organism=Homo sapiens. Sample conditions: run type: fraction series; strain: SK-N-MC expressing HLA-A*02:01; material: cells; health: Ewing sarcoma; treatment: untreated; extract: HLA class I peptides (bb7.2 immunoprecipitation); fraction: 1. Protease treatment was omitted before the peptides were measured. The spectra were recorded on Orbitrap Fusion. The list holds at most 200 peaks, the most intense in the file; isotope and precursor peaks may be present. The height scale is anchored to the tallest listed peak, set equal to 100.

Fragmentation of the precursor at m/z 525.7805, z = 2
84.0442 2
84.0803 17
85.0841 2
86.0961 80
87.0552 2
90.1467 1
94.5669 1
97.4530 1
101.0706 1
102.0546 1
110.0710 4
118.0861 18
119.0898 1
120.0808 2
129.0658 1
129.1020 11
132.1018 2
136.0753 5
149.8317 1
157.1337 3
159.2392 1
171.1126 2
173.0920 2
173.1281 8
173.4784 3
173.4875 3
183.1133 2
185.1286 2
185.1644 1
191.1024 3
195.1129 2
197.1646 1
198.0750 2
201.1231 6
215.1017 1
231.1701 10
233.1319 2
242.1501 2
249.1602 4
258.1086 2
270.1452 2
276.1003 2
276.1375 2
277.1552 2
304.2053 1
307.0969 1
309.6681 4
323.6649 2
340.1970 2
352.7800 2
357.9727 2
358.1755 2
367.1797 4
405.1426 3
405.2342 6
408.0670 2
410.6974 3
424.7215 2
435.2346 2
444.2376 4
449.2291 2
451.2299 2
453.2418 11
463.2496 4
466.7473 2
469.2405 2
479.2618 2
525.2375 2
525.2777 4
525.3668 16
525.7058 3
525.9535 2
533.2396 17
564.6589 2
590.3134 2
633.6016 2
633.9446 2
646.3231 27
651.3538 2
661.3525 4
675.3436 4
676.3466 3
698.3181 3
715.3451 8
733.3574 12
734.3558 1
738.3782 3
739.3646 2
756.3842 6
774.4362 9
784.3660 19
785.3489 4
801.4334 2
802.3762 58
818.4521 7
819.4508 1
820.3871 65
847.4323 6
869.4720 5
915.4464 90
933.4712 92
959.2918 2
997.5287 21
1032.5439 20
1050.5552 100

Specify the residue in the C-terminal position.
The residue is valine (V).

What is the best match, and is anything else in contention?
KM(ox)QEISSLV
Confidence: near certain

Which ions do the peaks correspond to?
84.0442 is imm(E-H2O); 84.0803 is imm(K-NH3); 85.0841 is imm(K-NH3) isotope; 86.0961 is imm(L/I); 101.0706 is imm(Q); 102.0546 is imm(E); 118.0861 is y1; 119.0898 is y1 isotope; 173.1281 is int. IS-CO; 183.1133 is int. IS-H2O; 201.1231 is int. IS; 231.1701 is y2; 258.1086 is int. QE; 276.1003 is int. M(ox)Q; 276.1375 is b2; 323.6649 is b5^2+; 340.1970 is b3-CH4SO; 358.1755 is b6-H2O^2+; 367.1797 is b6^2+; 405.1426 is int. M(ox)QE; 405.2342 is y4; 410.6974 is b7^2+; 469.2405 is b4-CH4SO; 533.2396 is b4; 646.3231 is b5; 715.3451 is b6-H2O; 733.3574 is b6; 734.3558 is b6 isotope; 756.3842 is b7-CH4SO; 802.3762 is b7-H2O; 820.3871 is b7; 869.4720 is b8-CH4SO; 933.4712 is b8; 1050.5552 is precursor

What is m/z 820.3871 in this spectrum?
The peak at m/z 820.3871 is the ion b7, which here means the first 7 residues (KMQEISS), charge 1+.

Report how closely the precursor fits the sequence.
We calculate m/z 525.7786, so the error is +3.6 ppm.